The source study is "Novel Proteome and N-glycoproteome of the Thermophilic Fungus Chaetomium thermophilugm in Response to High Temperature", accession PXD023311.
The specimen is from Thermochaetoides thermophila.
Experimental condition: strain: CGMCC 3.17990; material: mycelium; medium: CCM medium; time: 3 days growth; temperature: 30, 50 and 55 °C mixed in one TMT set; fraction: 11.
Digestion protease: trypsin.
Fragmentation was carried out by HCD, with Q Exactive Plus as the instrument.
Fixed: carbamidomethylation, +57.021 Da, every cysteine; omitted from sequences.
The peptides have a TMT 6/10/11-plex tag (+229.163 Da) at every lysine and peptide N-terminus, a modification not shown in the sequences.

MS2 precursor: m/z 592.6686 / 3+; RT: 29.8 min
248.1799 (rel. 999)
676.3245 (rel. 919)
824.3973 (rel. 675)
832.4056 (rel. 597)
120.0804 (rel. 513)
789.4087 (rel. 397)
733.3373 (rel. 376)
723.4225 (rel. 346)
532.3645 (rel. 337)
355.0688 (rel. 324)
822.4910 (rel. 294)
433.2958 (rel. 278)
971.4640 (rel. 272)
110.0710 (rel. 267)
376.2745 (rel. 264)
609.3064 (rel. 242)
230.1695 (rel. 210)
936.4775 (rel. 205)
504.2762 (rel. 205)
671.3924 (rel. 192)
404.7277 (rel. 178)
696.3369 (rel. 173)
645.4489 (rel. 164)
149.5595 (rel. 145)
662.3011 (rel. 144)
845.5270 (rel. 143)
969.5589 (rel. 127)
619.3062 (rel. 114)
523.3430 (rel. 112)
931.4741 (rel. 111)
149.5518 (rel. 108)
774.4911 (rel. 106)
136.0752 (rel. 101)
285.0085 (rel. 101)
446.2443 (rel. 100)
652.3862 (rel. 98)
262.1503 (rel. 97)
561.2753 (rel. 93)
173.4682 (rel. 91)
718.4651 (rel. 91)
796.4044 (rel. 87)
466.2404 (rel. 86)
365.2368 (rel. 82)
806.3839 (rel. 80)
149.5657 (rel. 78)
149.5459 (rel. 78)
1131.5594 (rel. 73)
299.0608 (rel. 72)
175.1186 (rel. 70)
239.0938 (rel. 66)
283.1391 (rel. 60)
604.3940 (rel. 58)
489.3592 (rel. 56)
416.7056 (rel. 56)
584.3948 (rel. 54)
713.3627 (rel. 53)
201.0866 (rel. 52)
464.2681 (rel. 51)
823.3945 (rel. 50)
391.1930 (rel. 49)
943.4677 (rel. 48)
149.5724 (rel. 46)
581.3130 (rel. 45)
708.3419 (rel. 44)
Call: not identified